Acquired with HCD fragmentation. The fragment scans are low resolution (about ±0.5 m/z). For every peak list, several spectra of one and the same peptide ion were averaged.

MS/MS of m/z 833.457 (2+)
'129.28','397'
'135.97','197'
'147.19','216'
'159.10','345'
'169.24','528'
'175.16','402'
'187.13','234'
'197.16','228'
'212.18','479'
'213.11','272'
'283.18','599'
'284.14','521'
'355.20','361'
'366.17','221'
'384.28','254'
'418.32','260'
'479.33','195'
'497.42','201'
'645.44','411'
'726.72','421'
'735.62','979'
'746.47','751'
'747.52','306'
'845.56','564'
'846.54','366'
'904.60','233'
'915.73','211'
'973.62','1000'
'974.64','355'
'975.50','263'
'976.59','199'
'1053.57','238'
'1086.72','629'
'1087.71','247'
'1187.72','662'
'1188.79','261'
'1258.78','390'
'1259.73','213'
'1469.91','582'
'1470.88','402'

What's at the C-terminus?
Arginine, written R.

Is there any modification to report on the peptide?
Negative.

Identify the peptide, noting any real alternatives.
PVPNATLQVTGAVGWR
Match probability: 0.99

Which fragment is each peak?
mz,ion
175.16,y1+
418.32,y3+
645.44,y6+
746.47,y7+
845.56,y8+
973.62,y9+
1086.72,y10+
1187.72,y11+
1258.78,y12+
1469.91,y14+
735.62,y14++
197.16,b2+
479.33,b5+
169.24,a2+
159.10,immonium W
747.52,y7+ M+1
846.54,y8+ M+1
974.64,y9+ M+1
1087.71,y10+ M+1
1188.79,y11+ M+1
1259.73,y12+ M+1
1470.88,y14+ M+1

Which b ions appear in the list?
b2 and b5.

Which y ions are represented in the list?
y1, y3, y6, y7, y8, y9, y10, y11, y12 and y14.

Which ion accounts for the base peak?
m/z 973.62, ion y9+, the last 9 residues (QVTGAVGWR), charge 1+.